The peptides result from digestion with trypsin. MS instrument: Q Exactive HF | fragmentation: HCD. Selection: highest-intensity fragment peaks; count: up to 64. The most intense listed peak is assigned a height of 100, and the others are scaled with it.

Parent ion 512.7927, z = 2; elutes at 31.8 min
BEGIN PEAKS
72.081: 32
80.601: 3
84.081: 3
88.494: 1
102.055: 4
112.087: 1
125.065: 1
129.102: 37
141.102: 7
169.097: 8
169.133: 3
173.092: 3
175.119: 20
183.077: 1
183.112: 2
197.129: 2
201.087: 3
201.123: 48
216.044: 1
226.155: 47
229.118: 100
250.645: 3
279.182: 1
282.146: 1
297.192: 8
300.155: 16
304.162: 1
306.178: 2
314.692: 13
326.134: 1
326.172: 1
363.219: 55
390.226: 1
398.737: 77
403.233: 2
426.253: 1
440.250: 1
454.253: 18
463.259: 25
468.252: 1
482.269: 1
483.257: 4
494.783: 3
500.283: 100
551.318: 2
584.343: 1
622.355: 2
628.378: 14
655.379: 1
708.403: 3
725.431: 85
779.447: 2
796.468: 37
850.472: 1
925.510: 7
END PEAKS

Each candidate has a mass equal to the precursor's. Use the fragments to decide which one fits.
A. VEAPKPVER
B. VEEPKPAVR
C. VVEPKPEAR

A
b and y ions matched: 17 for A, 7 for B and 5 for C.

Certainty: near certain, 99%
Peak labels:
- Imm-V, 72.081
- Imm-K-NH3, 84.081
- Imm-E, 102.055
- Imm-R-NH3, 112.087
- internal AP-CO, 141.102
- internal AP, 169.097
- internal PV-CO, 169.133
- internal EA-CO, 173.092
- y1, 175.119
- internal EA-H2O, 183.077
- internal PV, 197.129
- internal EA, 201.087
- a2, 201.123
- internal PK, 226.155
- b2, 229.118
- y4^2+, 250.645
- b3-H2O, 282.146
- internal APK, 297.192
- b3, 300.155
- y2, 304.162
- y5-NH3^2+, 306.178
- y5^2+, 314.692
- internal PVE, 326.172
- y6^2+, 363.219
- y7-NH3^2+, 390.226
- y7^2+, 398.737
- y3, 403.233
- y8-H2O^2+, 454.253
- y8^2+, 463.259
- y4-H2O, 482.269
- y4-NH3, 483.257
- y4, 500.283
- internal PKPVE, 551.318
- b6, 622.355
- y5, 628.378
- y6-NH3, 708.403
- y6, 725.431
- y7-NH3, 779.447
- y7, 796.468
- b8, 850.472
- y8, 925.510